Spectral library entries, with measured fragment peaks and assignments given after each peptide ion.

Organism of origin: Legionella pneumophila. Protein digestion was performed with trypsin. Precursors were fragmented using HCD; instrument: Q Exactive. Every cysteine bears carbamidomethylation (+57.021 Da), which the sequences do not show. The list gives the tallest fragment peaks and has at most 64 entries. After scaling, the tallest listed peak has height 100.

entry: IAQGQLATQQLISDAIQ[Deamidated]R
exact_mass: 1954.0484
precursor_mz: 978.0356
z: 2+
mz: [101.071, 116.071, 120.081, 136.076, 171.113, 175.119, 182.081, 185.129, 186.087, 187.072, 228.134, 229.155, 242.150, 274.104, 279.134, 285.156, 286.140, 296.124, 297.119, 299.172, 302.359, 302.370, 304.162, 313.187, 314.145, 328.187, 356.193, 357.176, 370.208, 397.172, 399.224, 413.276, 423.187, 441.198, 441.271, 456.246, 480.210, 481.241, 484.313, 488.283, 498.220, 498.268, 498.293, 502.214, 512.308, 524.309, 537.267, 537.303, 541.335, 569.329, 580.371, 594.326, 611.352, 654.418, 682.416, 690.342, 803.426, 916.510, 1044.569, 1172.629, 1273.675, 1344.713, 1457.796, 1642.874]
intensity: [38, 24, 35, 28, 18, 26, 17, 19, 30, 16, 27, 27, 22, 44, 16, 17, 20, 27, 18, 23, 79, 39, 20, 22, 32, 91, 19, 16, 17, 18, 60, 17, 16, 15, 23, 23, 30, 23, 19, 41, 56, 33, 18, 13, 35, 17, 23, 17, 40, 100, 16, 18, 15, 18, 15, 67, 45, 36, 39, 38, 94, 77, 42, 24]
annotation: ["immonium Q", null, null, null, null, "y1", null, "b2", null, null, null, null, null, "SDA internal", null, null, null, null, null, "GQL internal", null, null, "y2", "b3", "QGQ internal", null, null, null, "b4", null, null, null, null, null, null, null, null, "b5-NH3", null, "y4", null, "b5", null, null, null, null, null, null, null, null, null, "b6-NH3", "b6", null, null, "y6", "y7", "y8", "y9", "y10", "y11", "y12", "y13", "y15"]
Conf.: 99%

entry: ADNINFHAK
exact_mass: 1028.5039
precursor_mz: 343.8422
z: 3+
mz: [110.072, 115.087, 120.081, 127.087, 129.102, 130.086, 133.043, 141.066, 141.102, 147.113, 155.082, 155.118, 159.076, 169.134, 173.092, 173.129, 174.992, 175.119, 183.113, 185.056, 187.071, 200.139, 201.123, 202.082, 209.103, 211.108, 212.067, 213.051, 214.625, 218.150, 226.155, 228.134, 230.077, 236.139, 251.000, 254.150, 256.129, 262.086, 274.140, 280.129, 285.135, 298.139, 302.368, 308.124, 355.209, 356.172, 381.167, 386.185, 399.178, 406.209, 414.180, 414.249, 424.219, 470.215, 471.201, 487.234, 497.218, 502.277, 515.228, 599.294, 616.320, 626.304, 729.404, 739.389]
intensity: [22, 11, 13, 14, 17, 9, 5, 64, 6, 14, 29, 8, 31, 11, 100, 18, 10, 5, 14, 13, 22, 47, 11, 7, 12, 5, 7, 7, 11, 19, 10, 11, 36, 6, 8, 19, 6, 6, 17, 6, 10, 8, 5, 9, 26, 6, 9, 5, 16, 8, 8, 6, 5, 8, 7, 8, 7, 20, 15, 12, 57, 5, 19, 12]
annotation: ["immonium H", null, "immonium F", null, "y1-H2O", "y1-NH3", null, null, null, "y1", null, null, "a2", null, null, null, null, null, null, null, "b2", "y2-H2O", "y2-NH3", null, null, null, null, null, null, "y2", null, null, null, null, null, null, null, null, null, null, null, null, null, null, "y3", "FHA internal", null, null, "NFH internal", null, null, null, null, "NFHA internal", null, null, null, "y4", null, "y5-NH3", "y5", null, "y6", null]
Conf.: 99%